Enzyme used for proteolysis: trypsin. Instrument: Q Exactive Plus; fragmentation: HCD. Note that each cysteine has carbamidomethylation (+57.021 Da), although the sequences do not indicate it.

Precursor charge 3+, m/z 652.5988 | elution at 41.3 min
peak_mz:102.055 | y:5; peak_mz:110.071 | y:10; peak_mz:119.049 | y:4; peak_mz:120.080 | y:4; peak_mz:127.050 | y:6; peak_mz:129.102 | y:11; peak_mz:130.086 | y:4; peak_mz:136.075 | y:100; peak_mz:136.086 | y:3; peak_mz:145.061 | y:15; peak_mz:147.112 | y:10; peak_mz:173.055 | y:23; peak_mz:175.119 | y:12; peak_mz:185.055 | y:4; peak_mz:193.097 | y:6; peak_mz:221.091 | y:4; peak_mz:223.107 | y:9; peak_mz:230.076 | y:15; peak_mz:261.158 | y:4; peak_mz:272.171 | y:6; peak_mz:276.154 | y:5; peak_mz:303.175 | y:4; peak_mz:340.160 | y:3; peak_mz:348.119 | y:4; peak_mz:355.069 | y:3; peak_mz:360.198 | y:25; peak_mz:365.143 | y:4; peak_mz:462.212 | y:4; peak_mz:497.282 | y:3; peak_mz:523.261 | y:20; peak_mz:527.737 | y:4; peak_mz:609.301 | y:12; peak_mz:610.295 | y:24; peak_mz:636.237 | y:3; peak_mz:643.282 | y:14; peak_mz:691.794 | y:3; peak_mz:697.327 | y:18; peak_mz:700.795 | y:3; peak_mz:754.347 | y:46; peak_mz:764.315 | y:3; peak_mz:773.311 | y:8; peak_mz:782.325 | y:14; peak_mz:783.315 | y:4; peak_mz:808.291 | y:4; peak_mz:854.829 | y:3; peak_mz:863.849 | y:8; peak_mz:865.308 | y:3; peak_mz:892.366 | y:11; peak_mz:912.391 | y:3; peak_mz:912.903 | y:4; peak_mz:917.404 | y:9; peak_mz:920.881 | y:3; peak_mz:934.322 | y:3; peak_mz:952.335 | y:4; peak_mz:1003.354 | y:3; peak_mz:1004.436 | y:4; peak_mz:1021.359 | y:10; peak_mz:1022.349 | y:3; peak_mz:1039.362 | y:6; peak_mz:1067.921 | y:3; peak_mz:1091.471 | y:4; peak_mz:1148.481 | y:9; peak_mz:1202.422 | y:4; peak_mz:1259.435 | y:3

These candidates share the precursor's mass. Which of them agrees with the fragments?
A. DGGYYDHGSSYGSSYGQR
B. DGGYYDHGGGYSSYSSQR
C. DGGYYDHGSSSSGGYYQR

The answer is DGGYYDHGSSYGSSYGQR, option A. Matched b and y ions stand at 25 for A, 14 for B and 18 for C.

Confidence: near certain, 99%
Marked peaks: 175.119 y1 | 303.175 y2 | 360.198 y3 | 523.261 y4 | 610.295 y5 | 697.327 y6 | 754.347 y7 | 917.404 y8 | 1004.436 y9 | 1091.471 y10 | 1148.481 y11 | 643.282 y12++ | 700.795 y13++ | 782.325 y14++ | 863.849 y15++ | 892.366 y16++ | 920.881 y17++ | 173.055 b2 | 230.076 b3 | 808.291 b7 | 865.308 b8 | 952.335 b9 | 1039.362 b10 | 1202.422 b11 | 1259.435 b12 | 340.160 y6-H2O++ | 691.794 y13-H2O++ | 773.311 y14-H2O++ | 934.322 b9-H2O | 1021.359 b10-H2O | 145.061 a2 | 193.097 internal-GY-CO | 221.091 internal-GY | 110.071 immonium H | 136.075 immonium Y